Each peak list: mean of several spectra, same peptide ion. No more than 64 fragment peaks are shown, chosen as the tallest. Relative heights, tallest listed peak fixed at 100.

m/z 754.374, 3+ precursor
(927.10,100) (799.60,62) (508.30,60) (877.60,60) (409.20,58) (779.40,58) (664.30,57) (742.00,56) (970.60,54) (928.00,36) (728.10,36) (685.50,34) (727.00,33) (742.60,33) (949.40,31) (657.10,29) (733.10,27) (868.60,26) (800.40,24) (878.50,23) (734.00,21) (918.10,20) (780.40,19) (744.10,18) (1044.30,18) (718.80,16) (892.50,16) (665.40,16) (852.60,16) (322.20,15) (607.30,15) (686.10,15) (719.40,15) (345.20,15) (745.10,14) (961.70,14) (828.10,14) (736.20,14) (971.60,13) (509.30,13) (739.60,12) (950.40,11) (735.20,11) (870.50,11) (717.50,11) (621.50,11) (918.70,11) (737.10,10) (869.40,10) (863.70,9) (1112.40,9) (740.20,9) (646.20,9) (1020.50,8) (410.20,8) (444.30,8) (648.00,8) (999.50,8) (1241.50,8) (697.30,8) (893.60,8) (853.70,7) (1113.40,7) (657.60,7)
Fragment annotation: 322.20 = y2+ | 409.20 = y3+ | 410.20 = y3+ isotope | 508.30 = y4+ | 509.30 = y4+ isotope | 607.30 = y5+ | 621.50 = b12++ | 648.00 = b13-H2O++ | 657.10 = b13++ | 664.30 = y6+ | 665.40 = y6+ isotope | 685.50 = b14++ | 733.10 = b15-H2O++ | 742.00 = b15++ | 779.40 = y7+ | 780.40 = y7+ isotope | 799.60 = b16++ | 828.10 = b17++ | 868.60 = b18-H2O++ | 870.50 = b9+ | 877.60 = b18++ | 892.50 = y8+ | 893.60 = y8+ isotope | 918.10 = b19-H2O++ | 927.10 = b19++ | 949.40 = y9+ | 950.40 = y9+ isotope | 961.70 = b20-H2O++ | 970.60 = b20++ | 999.50 = b10+ | 1020.50 = y10+ | 1044.30 = b21++ or y20-H2O++ | 1241.50 = b12+
Interpretation: GVGAVKENDEIEAGIDGVVSM[Oxidation]R (confident)
Mods: oxidation on M21
Elemental formula: C93H157N27O36S
Calculated monoisotopic mass: 2260.1005 Da
Organism: Rattus norvegicus

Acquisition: This one is from Rattus norvegicus. These are CID spectra. Fragment m/z values are accurate only to about 0.5.